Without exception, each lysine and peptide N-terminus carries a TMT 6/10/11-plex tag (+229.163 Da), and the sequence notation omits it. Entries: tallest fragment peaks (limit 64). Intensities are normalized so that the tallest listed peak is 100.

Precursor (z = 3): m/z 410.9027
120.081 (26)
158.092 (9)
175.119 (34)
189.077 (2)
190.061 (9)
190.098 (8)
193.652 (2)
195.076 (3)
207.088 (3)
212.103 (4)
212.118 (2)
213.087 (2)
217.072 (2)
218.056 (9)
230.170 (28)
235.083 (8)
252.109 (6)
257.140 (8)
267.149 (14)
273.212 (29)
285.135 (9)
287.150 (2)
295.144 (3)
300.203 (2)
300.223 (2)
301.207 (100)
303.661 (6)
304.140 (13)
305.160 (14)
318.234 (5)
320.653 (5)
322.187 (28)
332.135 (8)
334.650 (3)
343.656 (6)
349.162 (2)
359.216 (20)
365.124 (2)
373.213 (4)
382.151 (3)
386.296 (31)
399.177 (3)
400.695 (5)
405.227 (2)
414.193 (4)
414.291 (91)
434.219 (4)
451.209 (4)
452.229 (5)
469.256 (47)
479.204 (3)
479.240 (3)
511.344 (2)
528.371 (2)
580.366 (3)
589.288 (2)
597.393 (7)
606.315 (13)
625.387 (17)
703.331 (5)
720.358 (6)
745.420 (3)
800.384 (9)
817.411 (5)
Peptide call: AIPNHFFR
Conf.: confident
Other candidates: none
Elemental formula: C56[13C]4H88N15[15N]O12 | Monoisotopic mass: 1229.6872 Da | Precursor error: -0.8 ppm | Share of listed intensity explained: 78% | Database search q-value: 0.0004
Annotated peaks: 175.119 (y1), 322.187 (y2), 469.256 (y3), 606.315 (y4), 303.661 (y4 2+), 720.358 (y5), 817.411 (y6), 301.207 (b1), 414.291 (b2), 511.344 (b3), 625.387 (b4), 158.092 (y1-NH3), 305.160 (y2-NH3), 452.229 (y3-NH3), 589.288 (y4-NH3), 295.144 (y4-NH3 2+), 703.331 (y5-NH3), 800.384 (y6-NH3), 400.695 (y6-NH3 2+), 745.420 (b5-NH3), 373.213 (b5-NH3 2+), 273.212 (a1), 386.296 (a2), 597.393 (a4), 405.227 (p-NH3 3+), 212.103 (int(PN)), 252.109 (int(NH)), 257.140 (int(HF-CO)), 285.135 (int(HF)), 349.162 (int(PNH)), 399.177 (int(NHF)), 120.081 (immonium F), 230.170 (whole tag)

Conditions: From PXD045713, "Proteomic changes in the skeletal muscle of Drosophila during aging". Sample origin: Drosophila melanogaster. The sample: run type: fraction series; strain: w1118; material: thorax (skeletal muscle), male; mixed conditions: age 1 week and 8 weeks; fraction: 8. The digest was prepared with trypsin. The instrument was Orbitrap Fusion, and the fragmentation method was HCD.